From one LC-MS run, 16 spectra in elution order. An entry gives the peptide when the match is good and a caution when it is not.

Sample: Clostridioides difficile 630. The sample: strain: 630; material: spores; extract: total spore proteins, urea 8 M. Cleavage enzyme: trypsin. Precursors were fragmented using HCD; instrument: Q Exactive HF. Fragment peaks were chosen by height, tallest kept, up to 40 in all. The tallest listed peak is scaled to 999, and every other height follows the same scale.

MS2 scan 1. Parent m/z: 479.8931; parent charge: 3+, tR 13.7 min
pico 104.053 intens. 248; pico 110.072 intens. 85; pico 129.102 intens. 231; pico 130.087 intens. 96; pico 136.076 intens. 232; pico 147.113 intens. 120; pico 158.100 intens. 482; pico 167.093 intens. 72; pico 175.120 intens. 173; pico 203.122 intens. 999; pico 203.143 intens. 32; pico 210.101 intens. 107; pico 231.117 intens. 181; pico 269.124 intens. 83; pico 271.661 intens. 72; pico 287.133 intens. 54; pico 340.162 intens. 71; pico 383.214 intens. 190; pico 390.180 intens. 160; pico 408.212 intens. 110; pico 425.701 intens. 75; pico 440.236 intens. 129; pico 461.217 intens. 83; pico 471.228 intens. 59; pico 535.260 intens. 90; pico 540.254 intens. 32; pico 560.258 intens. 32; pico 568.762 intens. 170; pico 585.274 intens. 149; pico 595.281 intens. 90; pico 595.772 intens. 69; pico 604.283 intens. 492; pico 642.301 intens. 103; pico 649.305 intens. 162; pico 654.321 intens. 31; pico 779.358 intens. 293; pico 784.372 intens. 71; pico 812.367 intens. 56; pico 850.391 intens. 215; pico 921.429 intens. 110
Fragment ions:
mz,ion
203.122,a2
604.283,y12^2+
779.358,y6
104.053,imm. M
850.391,y7
383.214,y3
231.117,b2
175.120,y1
568.762,y11^2+
390.180,y6^2+
585.274,y5
921.429,y8
595.281,y12-H2O^2+
110.072,imm. H
461.217,y8^2+
425.701,y7^2+
595.772,y12-NH3^2+
287.133,internal-AGGT
560.258,y11-NH3^2+
540.254,y10^2+
First choice: MVAGGTAAH(cam)SDHAR [60%] or MVAGGTAAHSDH(cam)AR [10%]
Positional isomers that this scan does not fully resolve.

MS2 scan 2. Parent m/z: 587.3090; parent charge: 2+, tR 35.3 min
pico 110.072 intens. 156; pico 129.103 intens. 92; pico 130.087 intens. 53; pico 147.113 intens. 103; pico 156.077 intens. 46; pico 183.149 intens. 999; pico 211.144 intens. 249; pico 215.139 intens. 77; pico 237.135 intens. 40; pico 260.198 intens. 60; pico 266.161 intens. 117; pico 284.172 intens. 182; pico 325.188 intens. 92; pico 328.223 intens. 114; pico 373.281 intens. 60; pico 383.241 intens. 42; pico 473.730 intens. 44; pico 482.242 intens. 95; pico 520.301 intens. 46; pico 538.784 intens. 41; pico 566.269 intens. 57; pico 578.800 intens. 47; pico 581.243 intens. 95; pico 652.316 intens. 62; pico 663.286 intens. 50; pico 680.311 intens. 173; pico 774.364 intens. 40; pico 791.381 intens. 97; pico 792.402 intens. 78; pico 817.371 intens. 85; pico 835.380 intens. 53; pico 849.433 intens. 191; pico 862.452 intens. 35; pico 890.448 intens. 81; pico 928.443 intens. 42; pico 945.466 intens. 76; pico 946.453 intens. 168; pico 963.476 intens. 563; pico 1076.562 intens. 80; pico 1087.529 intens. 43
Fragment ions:
mz,ion
183.149,a2
963.476,y9
211.144,b2
849.433,y8
284.172,y2
946.453,y9-NH3
110.072,imm. H
266.161,y2-H2O
147.113,y1
791.381,b8
482.242,y9^2+
129.103,y1-H2O
325.188,b3
890.448,b9
1076.562,y10
945.466,y9-H2O
130.087,y1-NH3
578.800,prec-NH3^2+
520.301,y4
473.730,y9-NH3^2+
383.241,y3
538.784,y10^2+
237.135,internal-HV
862.452,a9
First choice: PINGGTNHVHK [99%]
Monoisotopic mass: 1172.6051 Da
Matched intensity: 76%
Species: Clostridioides difficile
Cleavage: one end was not made by the enzyme

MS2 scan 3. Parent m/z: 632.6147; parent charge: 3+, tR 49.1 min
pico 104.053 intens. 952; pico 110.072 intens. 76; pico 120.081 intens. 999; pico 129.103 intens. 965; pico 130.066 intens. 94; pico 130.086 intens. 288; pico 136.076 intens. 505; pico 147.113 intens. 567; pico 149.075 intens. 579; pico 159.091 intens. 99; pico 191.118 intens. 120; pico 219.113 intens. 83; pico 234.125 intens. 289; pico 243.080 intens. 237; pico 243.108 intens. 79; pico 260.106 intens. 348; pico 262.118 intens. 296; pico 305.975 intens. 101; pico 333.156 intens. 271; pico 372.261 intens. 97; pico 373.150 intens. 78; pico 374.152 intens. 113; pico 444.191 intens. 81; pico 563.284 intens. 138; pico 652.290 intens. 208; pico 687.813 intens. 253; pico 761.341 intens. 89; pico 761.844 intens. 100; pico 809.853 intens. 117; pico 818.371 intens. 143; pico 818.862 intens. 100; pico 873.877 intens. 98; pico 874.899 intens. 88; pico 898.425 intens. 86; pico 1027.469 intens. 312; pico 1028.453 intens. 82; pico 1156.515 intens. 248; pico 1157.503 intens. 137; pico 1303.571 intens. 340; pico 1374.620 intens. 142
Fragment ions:
mz,ion
120.081,imm. F
129.103,y1-H2O
104.053,imm. M
147.113,y1
136.076,imm. Y
260.106,b2
1303.571,y10
1027.469,y8
262.118,internal-NF
234.125,internal-NF-CO
130.086,y1-NH3
333.156,internal-NFA
687.813,y11^2+
1156.515,y9
243.080,b2-NH3
652.290,y10^2+
818.371,y13^2+
1374.620,y11
191.118,internal-FA-CO
809.853,y13-NH3^2+
374.152,b3
761.844,y12^2+ isotope
873.877,y14-NH3^2+
761.341,y12^2+
898.425,y7
219.113,internal-FA
243.108,internal-QN
First choice: MQNFAFEESYRETDK at M+1 [99%]
Monoisotopic mass: 1893.8203 Da
Matched intensity: 83%
Species: Clostridioides difficile

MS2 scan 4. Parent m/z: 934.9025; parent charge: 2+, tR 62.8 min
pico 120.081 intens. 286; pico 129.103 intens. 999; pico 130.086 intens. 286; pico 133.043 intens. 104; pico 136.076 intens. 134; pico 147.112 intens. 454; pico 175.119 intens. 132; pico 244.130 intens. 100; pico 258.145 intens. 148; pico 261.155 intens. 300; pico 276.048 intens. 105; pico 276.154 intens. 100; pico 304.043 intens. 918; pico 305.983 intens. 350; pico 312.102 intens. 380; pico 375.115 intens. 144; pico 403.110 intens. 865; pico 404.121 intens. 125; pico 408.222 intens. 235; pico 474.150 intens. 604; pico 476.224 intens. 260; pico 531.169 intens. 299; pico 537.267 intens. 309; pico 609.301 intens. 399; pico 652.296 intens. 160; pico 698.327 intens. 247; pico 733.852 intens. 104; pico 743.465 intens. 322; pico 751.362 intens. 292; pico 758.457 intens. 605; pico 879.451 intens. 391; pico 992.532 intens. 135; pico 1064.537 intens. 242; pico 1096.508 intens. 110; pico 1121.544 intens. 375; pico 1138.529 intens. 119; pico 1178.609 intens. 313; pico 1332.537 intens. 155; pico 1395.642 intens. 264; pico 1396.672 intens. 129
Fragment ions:
mz,ion
129.103,y1-H2O
304.043,b2
403.110,b3
474.150,b4
147.112,y1
879.451,y7
1178.609,y10
537.267,y4
261.155,y2
531.169,b5
751.362,y6
120.081,imm. F
130.086,y1-NH3
1395.642,y12
698.327,y12^2+
408.222,y3
652.296,y5
1332.537,b12
375.115,a3
992.532,y8
404.121,internal-GC(cam)GE
276.048,a2
133.043,imm. C(cam)
733.852,y13^2+
244.130,y2-NH3
First choice: C(pyrocam)C(cam)VAGC(cam)GEIKVDEFNK [90%]
Monoisotopic mass: 1867.7903 Da
Matched intensity: 68%
Species: Clostridioides difficile

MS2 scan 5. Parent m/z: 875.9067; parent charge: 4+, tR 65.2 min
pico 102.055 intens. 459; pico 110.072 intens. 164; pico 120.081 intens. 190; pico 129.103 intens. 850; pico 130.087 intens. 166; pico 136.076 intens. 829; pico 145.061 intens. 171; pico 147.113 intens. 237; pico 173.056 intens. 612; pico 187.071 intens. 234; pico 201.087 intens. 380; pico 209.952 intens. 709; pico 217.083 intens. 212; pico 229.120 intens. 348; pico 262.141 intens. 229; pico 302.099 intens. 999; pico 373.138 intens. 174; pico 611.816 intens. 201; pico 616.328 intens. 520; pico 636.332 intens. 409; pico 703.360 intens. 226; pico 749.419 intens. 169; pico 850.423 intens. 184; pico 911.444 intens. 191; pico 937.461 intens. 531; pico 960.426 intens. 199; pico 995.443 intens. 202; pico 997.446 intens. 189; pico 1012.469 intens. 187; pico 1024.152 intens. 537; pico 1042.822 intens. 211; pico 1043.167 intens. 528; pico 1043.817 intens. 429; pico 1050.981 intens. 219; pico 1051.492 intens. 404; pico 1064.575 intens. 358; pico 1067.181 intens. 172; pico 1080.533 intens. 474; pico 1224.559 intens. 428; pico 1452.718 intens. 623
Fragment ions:
mz,ion
302.099,b3
129.103,y1-H2O
136.076,imm. Y
173.056,b2
937.461,y9
616.328,y6
102.055,imm. E
147.113,y1
262.141,y2
703.360,y7
1050.981,y21^2+
1042.822,y32^3+
120.081,imm. F
850.423,y8
373.138,b4
145.061,a2
130.087,y1-NH3
110.072,imm. H
First choice: DGEAGPNGRPGLGGYGGSGGYHGYNTLSFSPSGIDK at M+2 [80%] or DGEAGPN(deam)GRPGLGGYGGSGGYHGYNTLSFSPSGIDK at M+1 [5%]
The extra dalton could be deamidation or an isotope peak.
Species: Clostridioides difficile

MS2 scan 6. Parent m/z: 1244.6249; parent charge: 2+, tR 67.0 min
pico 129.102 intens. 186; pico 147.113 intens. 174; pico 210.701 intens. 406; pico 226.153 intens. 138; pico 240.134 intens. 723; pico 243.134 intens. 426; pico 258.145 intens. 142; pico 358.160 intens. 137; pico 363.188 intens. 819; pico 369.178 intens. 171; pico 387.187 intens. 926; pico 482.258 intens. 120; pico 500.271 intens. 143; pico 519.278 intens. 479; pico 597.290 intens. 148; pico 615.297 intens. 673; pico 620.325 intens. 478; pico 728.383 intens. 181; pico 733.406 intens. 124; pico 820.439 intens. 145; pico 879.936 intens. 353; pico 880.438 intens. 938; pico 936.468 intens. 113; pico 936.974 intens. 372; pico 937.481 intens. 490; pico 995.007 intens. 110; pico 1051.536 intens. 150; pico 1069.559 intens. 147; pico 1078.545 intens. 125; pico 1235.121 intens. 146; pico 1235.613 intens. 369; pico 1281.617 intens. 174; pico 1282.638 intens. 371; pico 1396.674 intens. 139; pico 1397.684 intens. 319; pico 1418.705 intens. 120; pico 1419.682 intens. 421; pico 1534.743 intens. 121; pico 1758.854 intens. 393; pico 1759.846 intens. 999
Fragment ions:
mz,ion
1759.846,y16 isotope
880.438,y16^2+ isotope
387.187,b4
363.188,y3
240.134,b3-H2O
615.297,b6
937.481,y17^2+ 2nd isotope
519.278,y5
620.325,y6
243.134,internal-IE
1758.854,y16
936.974,y17^2+ isotope
1235.613,prec-NH3^2+ isotope
879.936,y16^2+
129.102,y1-H2O
728.383,b7
1281.617,y12
147.113,y1
369.178,b4-H2O
1051.536,b10-NH3
597.290,b6-H2O
1235.121,prec-NH3^2+
820.439,y8
500.271,b5
258.145,b3
226.153,internal-PK
358.160,internal-EID
733.406,y7
482.258,b5-H2O
1418.705,y13
936.468,y17^2+
First choice: GSIEIDIPKDHGFEQSLTGVSEK at M+2 [98%]
Monoisotopic mass: 2485.2336 Da
Matched intensity: 84%
Species: Clostridioides difficile

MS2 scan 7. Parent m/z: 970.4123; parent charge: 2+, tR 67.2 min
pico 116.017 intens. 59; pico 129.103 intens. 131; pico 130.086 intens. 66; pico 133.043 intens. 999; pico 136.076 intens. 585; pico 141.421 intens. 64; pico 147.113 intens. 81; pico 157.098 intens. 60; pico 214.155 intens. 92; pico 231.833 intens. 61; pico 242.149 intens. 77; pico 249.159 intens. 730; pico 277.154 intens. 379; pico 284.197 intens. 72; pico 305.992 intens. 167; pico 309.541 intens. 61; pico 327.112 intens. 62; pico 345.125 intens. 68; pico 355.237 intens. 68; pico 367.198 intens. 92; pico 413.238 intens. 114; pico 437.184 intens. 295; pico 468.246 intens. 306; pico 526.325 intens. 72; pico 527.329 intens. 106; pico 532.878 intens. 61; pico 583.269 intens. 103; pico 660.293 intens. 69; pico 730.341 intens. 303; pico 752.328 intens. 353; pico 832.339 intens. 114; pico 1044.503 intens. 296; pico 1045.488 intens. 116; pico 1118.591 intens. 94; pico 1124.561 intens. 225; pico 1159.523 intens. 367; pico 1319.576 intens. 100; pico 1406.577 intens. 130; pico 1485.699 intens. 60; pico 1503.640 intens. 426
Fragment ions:
mz,ion
133.043,imm. C(cam)
249.159,a2
136.076,imm. Y
1503.640,y13
277.154,b2
1159.523,y10
752.328,y13^2+
468.246,y4
730.341,y6
1044.503,y9
437.184,b3
129.103,y1-H2O
1406.577,y12
832.339,y14^2+
583.269,y5
1319.576,y11
367.198,y3
147.113,y1
660.293,y11^2+
345.125,internal-C(cam)PS
130.086,y1-NH3
327.112,internal-C(cam)PS-H2O
First choice: YLC(cam)PSC(cam)N(deam)SNIFDTGYK [85%] or YLC(cam)PSC(cam)NSN(deam)IFDTGYK [15%]
Positional isomers that this scan does not fully resolve.
Monoisotopic mass: 1938.8128 Da
Matched intensity: 79%
Species: Clostridioides difficile

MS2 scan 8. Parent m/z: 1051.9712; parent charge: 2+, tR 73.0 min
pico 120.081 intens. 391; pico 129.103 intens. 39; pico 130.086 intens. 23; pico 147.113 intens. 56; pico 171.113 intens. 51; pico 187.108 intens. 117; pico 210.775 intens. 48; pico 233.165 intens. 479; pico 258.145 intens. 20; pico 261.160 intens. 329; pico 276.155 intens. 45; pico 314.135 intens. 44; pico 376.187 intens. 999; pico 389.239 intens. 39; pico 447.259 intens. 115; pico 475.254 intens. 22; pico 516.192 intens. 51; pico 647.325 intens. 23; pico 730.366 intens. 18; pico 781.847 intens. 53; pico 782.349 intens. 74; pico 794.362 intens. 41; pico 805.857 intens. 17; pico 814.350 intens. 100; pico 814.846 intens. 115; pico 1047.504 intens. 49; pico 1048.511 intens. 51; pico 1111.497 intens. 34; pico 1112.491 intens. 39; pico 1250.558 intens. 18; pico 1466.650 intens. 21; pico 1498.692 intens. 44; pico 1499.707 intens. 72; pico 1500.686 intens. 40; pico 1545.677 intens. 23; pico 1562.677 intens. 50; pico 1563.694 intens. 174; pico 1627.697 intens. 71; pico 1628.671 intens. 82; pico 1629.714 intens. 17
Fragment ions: none made
First choice: unidentified

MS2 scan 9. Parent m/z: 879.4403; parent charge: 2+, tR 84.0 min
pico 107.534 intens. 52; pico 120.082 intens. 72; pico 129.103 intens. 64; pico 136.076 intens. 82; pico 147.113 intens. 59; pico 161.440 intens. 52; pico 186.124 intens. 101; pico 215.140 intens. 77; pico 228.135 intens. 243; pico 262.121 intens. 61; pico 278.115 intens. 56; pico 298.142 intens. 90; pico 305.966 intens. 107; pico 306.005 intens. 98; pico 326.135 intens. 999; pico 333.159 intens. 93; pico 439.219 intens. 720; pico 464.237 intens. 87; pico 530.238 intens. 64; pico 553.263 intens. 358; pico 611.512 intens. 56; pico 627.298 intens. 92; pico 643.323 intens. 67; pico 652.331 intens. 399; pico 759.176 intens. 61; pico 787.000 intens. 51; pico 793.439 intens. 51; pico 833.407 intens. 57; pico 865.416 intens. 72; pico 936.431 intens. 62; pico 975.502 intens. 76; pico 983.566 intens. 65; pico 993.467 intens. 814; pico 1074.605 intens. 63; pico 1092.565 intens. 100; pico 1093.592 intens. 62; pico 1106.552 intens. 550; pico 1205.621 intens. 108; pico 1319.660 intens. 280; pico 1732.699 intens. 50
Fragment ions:
mz,ion
326.135,b3
993.467,y9
439.219,b4
1106.552,y10
652.331,b6
553.263,b5
1319.660,y12
228.135,internal-IN
1205.621,y11
627.298,y5
298.142,a3
464.237,y4
136.076,imm. Y
865.416,y7
129.103,y1-H2O
147.113,y1
First choice: DN(-nh3)LINVIGATHYSTEK [70%]

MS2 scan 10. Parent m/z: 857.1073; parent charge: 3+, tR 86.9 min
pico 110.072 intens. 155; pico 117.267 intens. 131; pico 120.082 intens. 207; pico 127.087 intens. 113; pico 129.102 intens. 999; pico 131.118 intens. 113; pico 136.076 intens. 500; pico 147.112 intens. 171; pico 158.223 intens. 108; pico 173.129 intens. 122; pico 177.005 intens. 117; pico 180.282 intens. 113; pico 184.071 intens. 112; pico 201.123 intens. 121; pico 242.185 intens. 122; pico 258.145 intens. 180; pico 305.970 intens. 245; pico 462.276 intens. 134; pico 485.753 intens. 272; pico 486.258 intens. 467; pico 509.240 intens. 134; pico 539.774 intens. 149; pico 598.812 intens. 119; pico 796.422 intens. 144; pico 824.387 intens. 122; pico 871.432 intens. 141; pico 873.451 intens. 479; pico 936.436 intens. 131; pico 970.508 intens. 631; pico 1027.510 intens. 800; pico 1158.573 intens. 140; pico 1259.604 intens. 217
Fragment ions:
mz,ion
129.102,y1-H2O
1027.510,y10
970.508,y9
873.451,y8
486.258,y9^2+ isotope
485.753,y9^2+
1259.604,y12
258.145,internal-KE
147.112,y1
110.072,imm. H
539.774,b10-H2O^2+
1158.573,y11
462.276,y4
173.129,internal-VT-CO
242.185,b2
201.123,internal-VT
First choice: LKEEMGAHVTVITMGPPQADMALK at M+2 [90%]
Monoisotopic mass: 2566.2957 Da
Matched intensity: 67%
Species: Clostridioides difficile

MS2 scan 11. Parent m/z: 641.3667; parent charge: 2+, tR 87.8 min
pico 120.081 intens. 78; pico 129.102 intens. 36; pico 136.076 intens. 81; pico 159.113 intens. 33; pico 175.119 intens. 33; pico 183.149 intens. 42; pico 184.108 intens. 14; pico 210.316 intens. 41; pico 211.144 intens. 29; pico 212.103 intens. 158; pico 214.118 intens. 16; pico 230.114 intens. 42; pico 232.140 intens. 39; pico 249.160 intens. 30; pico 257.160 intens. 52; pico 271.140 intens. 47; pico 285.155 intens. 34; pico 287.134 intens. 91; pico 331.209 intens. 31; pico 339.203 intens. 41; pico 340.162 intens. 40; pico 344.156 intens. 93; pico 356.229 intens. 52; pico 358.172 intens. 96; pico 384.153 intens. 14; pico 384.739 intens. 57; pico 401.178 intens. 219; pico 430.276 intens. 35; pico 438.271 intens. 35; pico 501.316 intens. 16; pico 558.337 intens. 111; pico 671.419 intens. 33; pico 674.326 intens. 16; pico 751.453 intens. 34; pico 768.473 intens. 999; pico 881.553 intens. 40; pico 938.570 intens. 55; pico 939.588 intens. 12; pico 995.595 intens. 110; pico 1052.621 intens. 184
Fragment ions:
mz,ion
768.473,y8
401.178,b5
1052.621,y12
212.103,b2-H2O
558.337,y6
995.595,y11
344.156,b4
287.134,b3
384.739,y8^2+
938.570,y10
271.140,internal-VGGG
230.114,b2
183.149,internal-LP-CO
339.203,internal-PLGA
881.553,y9
232.140,y2
430.276,y4
438.271,internal-PLGAV
751.453,y8-NH3
285.155,internal-GGGL
671.419,y7
175.119,y1
331.209,y3
211.144,internal-LP
501.316,y5
214.118,internal-VGG
First choice: (carb)-SVGGGLPLGAVVGR [90%]
Monoisotopic mass: 1280.7201 Da
Matched intensity: 82%
Species: Clostridioides difficile

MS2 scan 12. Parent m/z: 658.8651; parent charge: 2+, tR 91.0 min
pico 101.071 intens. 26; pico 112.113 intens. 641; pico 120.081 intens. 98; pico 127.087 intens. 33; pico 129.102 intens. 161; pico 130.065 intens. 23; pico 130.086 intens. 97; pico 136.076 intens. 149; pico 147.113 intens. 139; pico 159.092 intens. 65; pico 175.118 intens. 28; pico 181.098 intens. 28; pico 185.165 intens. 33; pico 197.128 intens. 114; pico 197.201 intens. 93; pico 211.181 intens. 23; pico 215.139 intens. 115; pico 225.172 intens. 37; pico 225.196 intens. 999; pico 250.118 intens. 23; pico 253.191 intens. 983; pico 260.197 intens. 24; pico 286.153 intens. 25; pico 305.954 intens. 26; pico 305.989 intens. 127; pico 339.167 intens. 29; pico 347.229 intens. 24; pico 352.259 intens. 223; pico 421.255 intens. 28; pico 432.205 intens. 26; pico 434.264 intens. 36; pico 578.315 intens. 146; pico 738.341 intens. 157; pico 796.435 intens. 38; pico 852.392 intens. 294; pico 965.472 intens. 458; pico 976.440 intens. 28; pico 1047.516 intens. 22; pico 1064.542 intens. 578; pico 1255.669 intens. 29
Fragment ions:
mz,ion
225.196,a2
253.191,b2
112.113,a1
1064.542,y10
965.472,y9
852.392,y8
352.259,b3
129.102,y1-H2O
738.341,y7
578.315,y6
147.113,y1
130.086,y1-NH3
796.435,b7
434.264,y4
347.229,y3
260.197,y2
1047.516,y10-NH3
First choice: (+26)-ILVLNC(cam)GSSSLK [75%]

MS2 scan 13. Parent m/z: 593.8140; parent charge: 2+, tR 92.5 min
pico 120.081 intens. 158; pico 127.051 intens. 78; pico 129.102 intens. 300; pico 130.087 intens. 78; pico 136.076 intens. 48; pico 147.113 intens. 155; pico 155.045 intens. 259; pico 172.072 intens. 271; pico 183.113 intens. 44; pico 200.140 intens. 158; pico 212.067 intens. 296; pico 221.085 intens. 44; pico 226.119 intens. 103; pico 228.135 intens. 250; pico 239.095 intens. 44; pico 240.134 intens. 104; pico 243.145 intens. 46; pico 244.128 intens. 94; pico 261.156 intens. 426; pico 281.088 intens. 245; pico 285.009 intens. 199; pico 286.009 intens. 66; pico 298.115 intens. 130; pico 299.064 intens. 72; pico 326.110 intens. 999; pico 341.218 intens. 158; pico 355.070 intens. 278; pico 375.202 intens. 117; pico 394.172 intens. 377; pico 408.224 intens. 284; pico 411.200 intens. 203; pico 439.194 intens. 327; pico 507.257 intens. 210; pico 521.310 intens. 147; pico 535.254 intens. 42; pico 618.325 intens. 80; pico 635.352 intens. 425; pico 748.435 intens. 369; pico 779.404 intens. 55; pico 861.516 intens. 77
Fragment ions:
mz,ion
326.110,b4
261.156,y2
635.352,y5
748.435,y6
439.194,b5
129.102,y1-H2O
212.067,b3-NH3
408.224,y3
172.072,b2
155.045,b2-NH3
228.135,internal-LN
411.200,a5
120.081,imm. F
200.140,internal-LN-CO
341.218,internal-LLN
147.113,y1
521.310,y4
298.115,a4
375.202,internal-NLF
244.128,y2-NH3
618.325,y5-NH3
130.087,y1-NH3
861.516,y7
779.404,b8
243.145,y2-H2O
535.254,b6-NH3
First choice: GNGN(-nh3)LLNLFNK [45%] or GN(-nh3)GNLLNLFNK [25%]
Positional isomers that this scan does not fully resolve.

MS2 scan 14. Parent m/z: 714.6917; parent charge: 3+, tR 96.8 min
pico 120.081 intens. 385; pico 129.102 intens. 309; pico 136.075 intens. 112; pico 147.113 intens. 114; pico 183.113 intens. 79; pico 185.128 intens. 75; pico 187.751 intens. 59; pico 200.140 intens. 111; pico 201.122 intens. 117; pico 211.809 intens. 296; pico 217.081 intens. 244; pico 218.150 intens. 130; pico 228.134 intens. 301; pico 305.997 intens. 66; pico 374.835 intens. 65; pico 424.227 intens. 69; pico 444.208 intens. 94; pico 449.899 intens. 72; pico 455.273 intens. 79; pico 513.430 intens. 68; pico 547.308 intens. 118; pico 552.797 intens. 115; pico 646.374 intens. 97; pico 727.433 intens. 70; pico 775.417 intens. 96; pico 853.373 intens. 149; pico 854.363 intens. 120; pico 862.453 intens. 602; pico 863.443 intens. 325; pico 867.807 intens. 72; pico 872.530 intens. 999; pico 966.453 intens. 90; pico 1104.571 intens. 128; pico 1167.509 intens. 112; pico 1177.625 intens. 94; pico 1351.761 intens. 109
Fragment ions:
mz,ion
862.453,y8
120.081,imm. F
129.102,y1-H2O
853.373,b7
218.150,y2
547.308,y5
201.122,y2-NH3
147.113,y1
1167.509,b10
200.140,y2-H2O
646.374,y6
775.417,y7
444.208,internal-NLSE
966.453,b8
First choice: AN(deam)FKDEFLSNLSEVTDIAK [90%]
Monoisotopic mass: 2141.0528 Da
Matched intensity: 41%
Species: Clostridioides difficile

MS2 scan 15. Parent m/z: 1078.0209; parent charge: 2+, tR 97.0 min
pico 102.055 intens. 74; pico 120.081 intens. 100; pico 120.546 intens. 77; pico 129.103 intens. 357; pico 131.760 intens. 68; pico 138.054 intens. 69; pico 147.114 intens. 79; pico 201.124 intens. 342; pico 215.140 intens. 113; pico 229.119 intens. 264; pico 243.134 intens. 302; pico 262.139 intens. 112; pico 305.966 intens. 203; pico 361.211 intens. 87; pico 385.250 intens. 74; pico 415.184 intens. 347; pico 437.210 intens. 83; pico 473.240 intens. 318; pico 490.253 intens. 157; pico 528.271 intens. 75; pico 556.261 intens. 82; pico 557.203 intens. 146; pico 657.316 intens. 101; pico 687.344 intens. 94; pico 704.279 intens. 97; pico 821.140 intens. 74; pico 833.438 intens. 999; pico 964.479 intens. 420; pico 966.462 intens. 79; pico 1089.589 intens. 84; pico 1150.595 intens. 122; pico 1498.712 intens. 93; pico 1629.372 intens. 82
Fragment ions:
mz,ion
833.438,y7
964.479,y8
129.103,y1-H2O
415.184,b4
201.124,a2
473.240,internal-PFVE
243.134,internal-LE
229.119,b2
490.253,y4
215.140,internal-LE-CO
262.139,y2
657.316,b6
120.081,imm. F
361.211,y3
147.114,y1
528.271,b5
102.055,imm. E
First choice: DLEGLEYEQLMPFVEVDK at M+1 [98%]
Monoisotopic mass: 2153.0238 Da
Matched intensity: 74%
Species: Clostridioides difficile

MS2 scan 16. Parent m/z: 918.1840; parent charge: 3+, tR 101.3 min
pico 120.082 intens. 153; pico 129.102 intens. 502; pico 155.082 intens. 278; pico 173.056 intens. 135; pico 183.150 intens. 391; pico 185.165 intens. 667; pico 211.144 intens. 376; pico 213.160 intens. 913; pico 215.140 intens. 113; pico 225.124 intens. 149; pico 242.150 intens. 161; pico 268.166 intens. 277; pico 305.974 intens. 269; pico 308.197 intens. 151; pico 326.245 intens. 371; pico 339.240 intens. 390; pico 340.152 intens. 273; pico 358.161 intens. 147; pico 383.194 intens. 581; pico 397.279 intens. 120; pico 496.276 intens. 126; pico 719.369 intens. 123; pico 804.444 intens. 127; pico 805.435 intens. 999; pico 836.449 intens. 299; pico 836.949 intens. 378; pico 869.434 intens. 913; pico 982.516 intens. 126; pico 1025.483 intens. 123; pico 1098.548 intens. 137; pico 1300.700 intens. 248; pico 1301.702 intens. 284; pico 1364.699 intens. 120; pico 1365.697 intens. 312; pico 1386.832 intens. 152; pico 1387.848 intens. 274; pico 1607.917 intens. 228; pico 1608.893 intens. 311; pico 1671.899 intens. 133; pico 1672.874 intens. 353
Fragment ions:
mz,ion
805.435,y7-CH4SO
869.434,y7
213.160,b2
185.165,a2
383.194,internal-PGID
339.240,internal-PIK
836.949,y15^2+ isotope
326.245,b3
1365.697,y12 isotope
836.449,y15^2+
1301.702,y12-CH4SO isotope
268.166,internal-IPG
1300.700,y12-CH4SO
120.082,imm. F
1386.832,b14
308.197,internal-PPI
1671.899,y15
496.276,internal-PGIDL
982.516,y8
397.279,b4
1364.699,y12
First choice: LVIATGADPIKPPIPGIDLPGVFFM(ox)R at M+2 [90%]
Monoisotopic mass: 2749.5241 Da
Matched intensity: 63%
Species: Clostridioides difficile